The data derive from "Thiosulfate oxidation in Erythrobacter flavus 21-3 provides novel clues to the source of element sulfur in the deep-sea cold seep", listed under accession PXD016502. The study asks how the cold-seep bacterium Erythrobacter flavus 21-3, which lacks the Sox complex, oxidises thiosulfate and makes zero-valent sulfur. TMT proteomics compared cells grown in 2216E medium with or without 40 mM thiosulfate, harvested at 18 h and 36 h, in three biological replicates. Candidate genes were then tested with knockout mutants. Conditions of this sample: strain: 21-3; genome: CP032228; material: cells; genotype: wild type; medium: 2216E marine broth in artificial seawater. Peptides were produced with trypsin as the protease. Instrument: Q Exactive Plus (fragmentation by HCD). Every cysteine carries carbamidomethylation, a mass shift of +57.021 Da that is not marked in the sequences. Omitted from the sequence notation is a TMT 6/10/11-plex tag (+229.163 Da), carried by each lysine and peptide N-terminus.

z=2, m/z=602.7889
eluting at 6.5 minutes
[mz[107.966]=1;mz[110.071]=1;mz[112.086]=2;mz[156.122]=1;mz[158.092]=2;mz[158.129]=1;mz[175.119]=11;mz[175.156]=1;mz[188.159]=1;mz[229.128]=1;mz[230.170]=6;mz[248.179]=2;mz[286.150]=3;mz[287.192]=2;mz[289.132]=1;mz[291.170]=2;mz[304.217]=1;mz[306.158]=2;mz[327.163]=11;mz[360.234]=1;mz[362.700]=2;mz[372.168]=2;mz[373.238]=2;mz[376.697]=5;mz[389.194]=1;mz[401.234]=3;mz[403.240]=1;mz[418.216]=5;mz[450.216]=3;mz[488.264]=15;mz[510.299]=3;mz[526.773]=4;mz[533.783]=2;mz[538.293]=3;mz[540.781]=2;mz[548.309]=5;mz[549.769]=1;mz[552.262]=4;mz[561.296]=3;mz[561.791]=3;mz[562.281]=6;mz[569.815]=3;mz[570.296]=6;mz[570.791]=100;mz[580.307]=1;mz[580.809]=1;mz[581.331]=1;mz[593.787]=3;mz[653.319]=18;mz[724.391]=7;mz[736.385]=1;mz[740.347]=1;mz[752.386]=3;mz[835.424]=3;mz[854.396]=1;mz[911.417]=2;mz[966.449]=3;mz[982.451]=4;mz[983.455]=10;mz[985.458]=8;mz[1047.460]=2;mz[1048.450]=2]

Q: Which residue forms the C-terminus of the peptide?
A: R (arginine).

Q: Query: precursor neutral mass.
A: Result 1203.563 Da; calc: (m/z − 1.00728) × 2.

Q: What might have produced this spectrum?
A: GNHDVM[Oxidation]MR, probability 99%

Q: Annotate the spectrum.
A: 110.071 H immonium | 112.086 R-NH3 immonium | 158.092 y1-NH3 | 175.119 y1 | 230.170 tag ion | 287.192 b1 | 289.132 y2-NH3 | 306.158 y2 | 327.163 b4++ | 373.238 a2 | 376.697 b5++ | 389.194 y3-CH4SO | 401.234 b2 | 450.216 b6++ | 488.264 y4-CH4SO | 510.299 a3 | 538.293 b3 | 552.262 y4 | 570.791 p-CH4SO++ | 593.787 p-H2O++ | 653.319 b4 | 724.391 a5 | 740.347 y6-CH4SO | 752.386 b5 | 835.424 b6-CH4SO | 854.396 y7-CH4SO

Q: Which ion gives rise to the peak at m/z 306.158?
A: That peak, m/z 306.158, is y2: the last 2 residues (MR), charge 1+.

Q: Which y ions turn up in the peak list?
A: y1, y2 and y4.

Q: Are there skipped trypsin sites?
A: No missed cleavages.